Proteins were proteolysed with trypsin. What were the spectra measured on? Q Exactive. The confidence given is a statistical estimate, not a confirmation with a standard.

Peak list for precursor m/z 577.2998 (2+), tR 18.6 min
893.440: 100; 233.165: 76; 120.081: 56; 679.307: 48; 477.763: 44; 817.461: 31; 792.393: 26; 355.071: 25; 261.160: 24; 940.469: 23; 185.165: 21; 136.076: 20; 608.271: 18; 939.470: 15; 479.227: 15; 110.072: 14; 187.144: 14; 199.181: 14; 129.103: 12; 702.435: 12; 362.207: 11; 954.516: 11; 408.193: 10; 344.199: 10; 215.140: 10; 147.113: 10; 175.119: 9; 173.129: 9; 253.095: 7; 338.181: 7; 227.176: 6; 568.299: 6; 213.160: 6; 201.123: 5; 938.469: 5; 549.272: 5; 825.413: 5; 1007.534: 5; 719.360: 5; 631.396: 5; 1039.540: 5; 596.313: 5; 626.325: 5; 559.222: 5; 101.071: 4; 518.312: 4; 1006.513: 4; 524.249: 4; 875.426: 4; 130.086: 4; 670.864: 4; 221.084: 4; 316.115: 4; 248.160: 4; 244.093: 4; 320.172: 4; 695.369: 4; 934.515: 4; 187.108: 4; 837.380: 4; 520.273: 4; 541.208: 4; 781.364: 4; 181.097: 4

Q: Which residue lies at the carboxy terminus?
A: K, that is, lysine.

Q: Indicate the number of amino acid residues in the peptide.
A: 10 amino acid residues.

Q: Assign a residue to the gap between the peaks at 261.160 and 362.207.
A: Observed difference: 101.047. Matching residue: threonine (T). Residue mass: 101.048.

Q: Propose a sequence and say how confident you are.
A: FITLAEAC[Carbamidomethyl]TK
P(correct): 0.99

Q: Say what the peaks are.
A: y8 at 893.440, a2 at 233.165, imm. F at 120.081, y6 at 679.307, y7 at 792.393, b2 at 261.160, y5 at 608.271, y4 at 479.227, internal IT-CO at 187.144, y1-H2O at 129.103, b3 at 362.207, y3 at 408.193, b3-H2O at 344.199, internal IT at 215.140, y1 at 147.113, parent-H2O^2 at 568.299, y8-H2O at 875.426, y1-NH3 at 130.086, y2 at 248.160

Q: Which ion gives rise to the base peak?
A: m/z 893.440 is labelled y8, which refers to the last 8 residues (TLAEACTK), charge 1+.

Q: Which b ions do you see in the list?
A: b2 and b3.

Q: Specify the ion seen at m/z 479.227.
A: m/z 479.227 is identified as y4, representing the last 4 residues (ACTK), charge 1+.

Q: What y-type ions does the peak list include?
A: y1, y2, y3, y4, y5, y6, y7 and y8.